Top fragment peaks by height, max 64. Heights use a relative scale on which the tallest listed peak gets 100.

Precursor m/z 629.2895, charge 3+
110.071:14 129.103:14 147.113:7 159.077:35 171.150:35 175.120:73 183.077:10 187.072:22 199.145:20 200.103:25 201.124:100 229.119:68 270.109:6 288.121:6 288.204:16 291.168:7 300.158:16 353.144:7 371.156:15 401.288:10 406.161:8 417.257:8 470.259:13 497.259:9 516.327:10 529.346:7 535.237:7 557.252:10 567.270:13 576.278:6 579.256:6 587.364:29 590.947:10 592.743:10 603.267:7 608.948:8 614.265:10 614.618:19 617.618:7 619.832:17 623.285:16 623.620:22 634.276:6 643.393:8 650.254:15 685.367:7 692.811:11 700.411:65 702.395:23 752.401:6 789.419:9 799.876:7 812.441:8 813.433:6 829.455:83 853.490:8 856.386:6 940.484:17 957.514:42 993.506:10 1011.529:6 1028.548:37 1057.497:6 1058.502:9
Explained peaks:
175.120  y1 +R
417.257  y3 +NK
516.327  y4 +V
587.364  y5 +A
702.395  y6 +D
692.811  y13(2+)
799.876  y15(2+) +TI
567.270  y16(3+) +T
590.947  y17(3+) +A
187.072  b2 +DA
288.121  b3 +T
856.386  b17(2+)
685.367  y6-NH3
812.441  y7-H2O
813.433  y7-NH3
634.276  y12-H2O(2+)
270.109  b3-H2O
371.156  b4-H2O
159.077  a2
623.285  parent-H2O(3+)
623.620  parent-NH3(3+)
Call: DATTIVGDGSTQDAVNKR with a calcium ion in place of two protons (+37.947 Da) (unlocalised)
Reliability: 0.40
Measured neutral mass: 1884.847 Da

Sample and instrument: For digestion, trypsin was used. Fragmentation used: HCD.